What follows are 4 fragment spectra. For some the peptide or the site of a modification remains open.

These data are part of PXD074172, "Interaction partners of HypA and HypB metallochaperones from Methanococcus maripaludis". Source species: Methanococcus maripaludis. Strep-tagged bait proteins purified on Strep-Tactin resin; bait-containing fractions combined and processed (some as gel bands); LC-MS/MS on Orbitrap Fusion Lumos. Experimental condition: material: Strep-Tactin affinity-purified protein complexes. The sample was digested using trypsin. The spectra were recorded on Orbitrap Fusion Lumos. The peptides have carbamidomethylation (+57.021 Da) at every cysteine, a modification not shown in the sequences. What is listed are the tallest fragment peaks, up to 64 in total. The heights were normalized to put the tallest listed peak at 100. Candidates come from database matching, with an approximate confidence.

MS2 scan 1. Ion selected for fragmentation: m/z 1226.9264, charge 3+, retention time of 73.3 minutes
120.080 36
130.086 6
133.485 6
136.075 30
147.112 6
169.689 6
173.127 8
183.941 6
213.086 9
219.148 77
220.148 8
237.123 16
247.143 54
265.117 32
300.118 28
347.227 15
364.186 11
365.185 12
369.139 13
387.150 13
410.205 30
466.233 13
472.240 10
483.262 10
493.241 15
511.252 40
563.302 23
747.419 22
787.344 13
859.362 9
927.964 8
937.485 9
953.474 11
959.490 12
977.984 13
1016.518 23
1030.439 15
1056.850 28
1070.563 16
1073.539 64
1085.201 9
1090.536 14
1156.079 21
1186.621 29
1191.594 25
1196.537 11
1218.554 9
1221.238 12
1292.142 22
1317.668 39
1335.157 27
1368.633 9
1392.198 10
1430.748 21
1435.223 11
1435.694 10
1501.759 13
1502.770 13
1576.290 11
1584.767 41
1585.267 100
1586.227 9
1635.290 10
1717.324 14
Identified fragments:
imm F 120.080
y1-NH3 130.086
imm Y 136.075
y1 147.112
int. PD 213.086
a2 219.148
int. YT-CO 237.123
b2 247.143
int. YT 265.117
int. PSD 300.118
y3 347.227
int. VYT 364.186
int. PSDS 387.150
b3 410.205
b4-H2O 493.241
b4 511.252
y5 563.302
y7 747.419
y9 959.490
y20²⁺ 977.984
y10 1016.518
y11 1073.539
y24²⁺ 1156.079
y12 1186.621
y25²⁺ 1191.594
parent-NH3³⁺ 1221.238
y13 1317.668
y28²⁺ 1335.157
b13 1368.633
y14 1430.748
y30²⁺ 1435.223
y33²⁺ 1584.767
y33²⁺+i 1585.267
y34²⁺ 1635.290
b35²⁺ 1717.324
ID: FVYTPSDSLSEAAGN[+0.9840]AITGASHAIMIGGPDAISETVK
Est. probability: 30%
Precursor neutral mass: 3677.757 Da

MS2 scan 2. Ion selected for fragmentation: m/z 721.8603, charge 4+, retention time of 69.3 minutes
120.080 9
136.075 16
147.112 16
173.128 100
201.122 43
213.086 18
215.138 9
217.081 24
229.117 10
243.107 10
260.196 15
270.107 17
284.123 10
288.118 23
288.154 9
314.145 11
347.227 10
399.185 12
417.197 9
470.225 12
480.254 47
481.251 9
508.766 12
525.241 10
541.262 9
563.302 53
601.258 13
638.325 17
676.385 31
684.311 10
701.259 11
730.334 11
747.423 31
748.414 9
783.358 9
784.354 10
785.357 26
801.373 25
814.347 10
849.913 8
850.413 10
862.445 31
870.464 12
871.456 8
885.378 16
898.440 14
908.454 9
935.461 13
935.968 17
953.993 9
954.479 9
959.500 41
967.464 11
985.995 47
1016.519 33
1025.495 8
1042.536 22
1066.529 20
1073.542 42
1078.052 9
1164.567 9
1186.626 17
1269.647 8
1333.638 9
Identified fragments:
y1 147.112
a2 173.128
b2 201.122
int. PD 213.086
int. IT 215.138
int. SE 217.081
int. AGN 243.107
int. GPD 270.107
int. PDA 284.123
int. SEA 288.118
b3 288.154
int. AAGN 314.145
y3 347.227
b4-H2O 399.185
b4 417.197
b5-H2O 470.225
y9²⁺ 480.254
y10²⁺ 508.766
b6-H2O 541.262
y5 563.302
y6 676.385
b8 730.334
y7 747.423
b9-H2O 783.358
b9 801.373
b18²⁺ 849.913
b18²⁺+i 850.413
y8 862.445
y18-NH3²⁺ 898.440
y19²⁺ 935.461
y19²⁺+i 935.968
y20-CH4SO²⁺ 953.993
y9 959.500
y20²⁺ 985.995
y10 1016.519
y21²⁺ 1042.536
y11 1073.542
y22²⁺ 1078.052
y12 1186.626
y28-H2O²⁺ 1333.638
ID: SLSEAAGNAITGASHAIM[+15.9949]IGGPDAISETVK
Est. probability: 90%
Other possibilities: SLSEAAGNAITGASH[+15.9949]AIMIGGPDAISETVK (10%)
Elemental formula: C121H202N34O45S
Monoisotopic mass: 2883.4284 Da
Intensity explained: 76%
Bond coverage: 17 of 29
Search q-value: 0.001
Precursor neutral mass: 2883.412 Da
Order taken from the database: S1-L2, A5-N8, G12-M18, S26-E27, T28-V29

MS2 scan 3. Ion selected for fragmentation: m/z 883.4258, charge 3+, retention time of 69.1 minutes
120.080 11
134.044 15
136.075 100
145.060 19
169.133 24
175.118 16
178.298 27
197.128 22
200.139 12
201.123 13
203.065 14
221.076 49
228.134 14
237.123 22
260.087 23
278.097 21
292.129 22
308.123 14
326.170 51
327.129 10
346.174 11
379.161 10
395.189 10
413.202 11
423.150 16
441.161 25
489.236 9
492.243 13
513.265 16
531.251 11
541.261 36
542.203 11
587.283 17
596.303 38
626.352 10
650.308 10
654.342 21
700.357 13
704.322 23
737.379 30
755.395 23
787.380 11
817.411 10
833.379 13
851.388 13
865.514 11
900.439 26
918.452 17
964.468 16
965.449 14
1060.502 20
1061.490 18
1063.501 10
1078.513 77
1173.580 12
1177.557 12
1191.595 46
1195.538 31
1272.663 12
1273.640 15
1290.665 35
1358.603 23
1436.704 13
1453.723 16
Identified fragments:
y1 134.044
imm Y 136.075
int. GS 145.060
int. PV-CO 169.133
int. PV 197.128
int. LN-CO 200.139
b2 201.123
y2-H2O 203.065
y2 221.076
int. LN 228.134
y3-H2O 260.087
y3 278.097
int. YQ 292.129
int. YGS 308.123
int. PVE 326.170
b3-H2O 346.174
int. SYQ 379.161
int. PVES 413.202
y4-H2O 423.150
y4 441.161
b4 492.243
b5-H2O 531.251
int. PVESGA 541.261
y5 542.203
b6 650.308
b9-H2O 833.379
b9 851.388
b10 964.468
b11-H2O 1060.502
b11-NH3 1061.490
b11 1078.513
b12-H2O 1173.580
b12 1191.595
y12 1195.538
b13-H2O 1272.663
b13-NH3 1273.640
b13 1290.665
y13 1358.603
b14-NH3 1436.704
b14 1453.723
ID: ISYQGTGSGLNIVYPVESGALTYGSD
Est. probability: 99%
Elemental formula: C117H178N28O42
Monoisotopic mass: 2647.2653 Da
Intensity explained: 69%
Bond coverage: 14 of 25
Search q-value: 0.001
Precursor neutral mass: 2647.256 Da
Order taken from the database: I1-S2, Y3-Q4, G5-T6, G7-G9, P15-L21

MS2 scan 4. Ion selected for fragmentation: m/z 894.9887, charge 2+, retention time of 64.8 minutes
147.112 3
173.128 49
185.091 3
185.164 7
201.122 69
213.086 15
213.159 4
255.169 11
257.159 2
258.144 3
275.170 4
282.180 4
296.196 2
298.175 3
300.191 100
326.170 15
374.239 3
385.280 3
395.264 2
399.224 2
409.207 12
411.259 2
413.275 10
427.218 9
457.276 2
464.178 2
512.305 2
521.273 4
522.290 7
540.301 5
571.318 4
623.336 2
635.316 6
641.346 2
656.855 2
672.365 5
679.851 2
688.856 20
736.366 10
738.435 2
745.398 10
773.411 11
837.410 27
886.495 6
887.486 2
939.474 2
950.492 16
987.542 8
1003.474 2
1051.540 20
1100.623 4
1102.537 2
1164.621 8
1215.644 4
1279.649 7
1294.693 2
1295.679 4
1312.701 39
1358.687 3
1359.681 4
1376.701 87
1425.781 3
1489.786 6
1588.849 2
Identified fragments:
y1 147.112
a2 173.128
int. PD-CO 185.091
int. IV-CO 185.164
b2 201.122
int. PD 213.086
int. IV 213.159
y2-H2O 257.159
y2-NH3 258.144
y2 275.170
b3-H2O 282.180
b3 300.191
int. LPD 326.170
y3 374.239
a4 385.280
b4-H2O 395.264
b4 413.275
int. PDLT 427.218
y4-CH4SO 457.276
int. TTNM[+15.9949] 464.178
y4 521.273
int. PDLTI 540.301
y5-CH4SO 571.318
y5 635.316
int. PDLTIT 641.346
y12-CH4SO²⁺ 656.855
y6-CH4SO 672.365
y12-H2O²⁺ 679.851
y12²⁺ 688.856
y6 736.366
b7 738.435
y13²⁺ 745.398
y7-CH4SO 773.411
y7 837.410
y8-CH4SO 886.495
y8 950.492
y9-CH4SO 987.542
y9 1051.540
y10-CH4SO 1100.623
y10 1164.621
y11 1279.649
y12-CH4SO 1312.701
y12-H2O 1358.687
y12-NH3 1359.681
y12 1376.701
y13-CH4SO 1425.781
y13 1489.786
y14 1588.849
ID: SIVLPDLTITTNM[+15.9949]VQK
Est. probability: 99%
Elemental formula: C78H137N19O26S
Monoisotopic mass: 1787.9703 Da
Intensity explained: 91%
Bond coverage: 14 of 15
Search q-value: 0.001
Precursor neutral mass: 1787.963 Da
Order taken from the database: S1-I2